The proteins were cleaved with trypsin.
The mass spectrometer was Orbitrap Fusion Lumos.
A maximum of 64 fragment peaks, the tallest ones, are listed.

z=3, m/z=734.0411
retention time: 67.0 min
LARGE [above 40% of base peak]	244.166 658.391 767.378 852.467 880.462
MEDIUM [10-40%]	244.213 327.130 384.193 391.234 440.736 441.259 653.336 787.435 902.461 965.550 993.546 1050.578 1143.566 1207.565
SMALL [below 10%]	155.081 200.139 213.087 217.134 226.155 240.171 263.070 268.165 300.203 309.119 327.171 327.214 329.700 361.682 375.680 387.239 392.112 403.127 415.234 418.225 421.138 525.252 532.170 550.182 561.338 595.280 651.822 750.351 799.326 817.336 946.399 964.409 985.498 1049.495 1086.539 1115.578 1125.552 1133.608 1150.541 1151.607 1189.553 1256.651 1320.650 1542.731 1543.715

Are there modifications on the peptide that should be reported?
Yes, specifically oxidation on M12.

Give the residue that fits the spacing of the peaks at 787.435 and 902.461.
Spacing 115.026 -> aspartate (D), residue mass 115.027.

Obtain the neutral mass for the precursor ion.
From (m/z − 1.00728) × 3 we get 2199.101 Da.

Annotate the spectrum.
{"155.081": "internal PG", "213.087": "internal PD", "226.155": "y2-H2O", "244.166": "y2", "263.070": "internal M[+15.9949]D", "268.165": "internal PGI", "327.130": "internal NPD", "327.171": "b6^2+", "327.214": "b3", "329.700": "y6^2+", "375.680": "b7-NH3^2+", "384.193": "b7^2+", "391.234": "y3", "392.112": "internal M[+15.9949]DE", "415.234": "internal PGIF", "421.138": "internal GTM[+15.9949]D", "440.736": "b8^2+", "441.259": "b4", "525.252": "y9^2+", "561.338": "y5", "595.280": "y11-H2O^2+", "651.822": "y12-H2O^2+", "653.336": "b6", "658.391": "y6", "750.351": "b7-NH3", "767.378": "b7", "787.435": "y7", "852.467": "a8", "880.462": "b8", "902.461": "y8", "965.550": "a9", "985.498": "y9-CH4SO", "993.546": "b9", "1049.495": "y9", "1086.539": "y10-CH4SO", "1133.608": "b11-H2O", "1143.566": "y11-CH4SO", "1150.541": "y10", "1151.607": "b11", "1189.553": "y11-H2O", "1207.565": "y11", "1256.651": "y12-CH4SO", "1320.650": "y12", "1542.731": "b14"}

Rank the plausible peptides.
RGINPDNIIGTM[+15.9949]DEPGIFPK (99%)

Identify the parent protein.
Malic enzyme, putative (EHI_044970, A0A8U0WNY6), residues 397 to 416 (other genes whose proteins hold it: 1).

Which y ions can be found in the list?
y2, y3, y5, y6, y7, y8, y9, y10, y11 and y12.

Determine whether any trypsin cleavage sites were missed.
Missed sites: 1, after R1.

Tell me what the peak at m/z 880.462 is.
m/z: 880.462 | Ion: b8 | Description: the first 8 residues (RGINPDNI), charge 1+